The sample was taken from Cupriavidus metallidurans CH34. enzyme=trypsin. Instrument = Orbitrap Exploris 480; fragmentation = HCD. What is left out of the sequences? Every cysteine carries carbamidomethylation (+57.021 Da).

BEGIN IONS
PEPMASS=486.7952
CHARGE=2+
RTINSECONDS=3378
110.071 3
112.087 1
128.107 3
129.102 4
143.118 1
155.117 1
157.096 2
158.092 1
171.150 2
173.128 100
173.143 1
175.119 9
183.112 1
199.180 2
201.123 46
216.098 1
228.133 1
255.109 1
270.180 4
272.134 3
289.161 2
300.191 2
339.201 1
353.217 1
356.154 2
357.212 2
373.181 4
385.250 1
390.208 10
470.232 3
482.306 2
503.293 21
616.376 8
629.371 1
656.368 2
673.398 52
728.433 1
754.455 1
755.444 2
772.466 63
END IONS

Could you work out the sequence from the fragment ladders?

The precursor, m/z 486.7952 with charge state 2+, has neutral mass 971.576 Da.

For the y series, read from the C-terminus and start from water plus a proton (19.018):
y1 175.119: +156.101 = R
y2 289.161: +114.042 = N
y3 390.208: +101.047 = T
y4 503.293: +113.085 = L/I
y5 616.376: +113.083 = L/I
y6 673.398: +57.022 = G
y7 772.466: +99.068 = V
From the final y ion to the full peptide (MH+): 200.12 = a gap (could be L/I + S, or T + V, in either order)

b series, read from the N-terminus, beginning at a proton (1.007):
b2 201.123: +200.116 = a gap (could be L/I + S, or T + V, in either order)
b3 300.191: +99.068 = V
b4 357.212: +57.021 = G

Combined: [200.116 Da]VGLLTNR. These steps give only the mass of each gap. I and L are not distinguished.

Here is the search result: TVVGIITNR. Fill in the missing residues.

200.116: TV, 200.116 by calculation
Peptide mass: 971.576 Da (calculated).

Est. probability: 99%
Identified fragments: 173.128 a2 | 772.466 y7 | 673.398 y6 | 201.123 b2 | 503.293 y4 | 390.208 y3 | 175.119 y1 | 616.376 y5 | 373.181 y3-17 | 129.102 internal-VG-28 | 270.180 internal-VGI | 272.134 y2-17 | 755.444 y7-17 | 357.212 b4 | 300.191 b3 | 656.368 y6-17 | 157.096 internal-VG | 289.161 y2 | 158.092 y1-17 | 216.098 internal-TN | 112.087 Imm-R-17 | 183.112 b2-18 | 339.201 b4-18 | 754.455 y7-18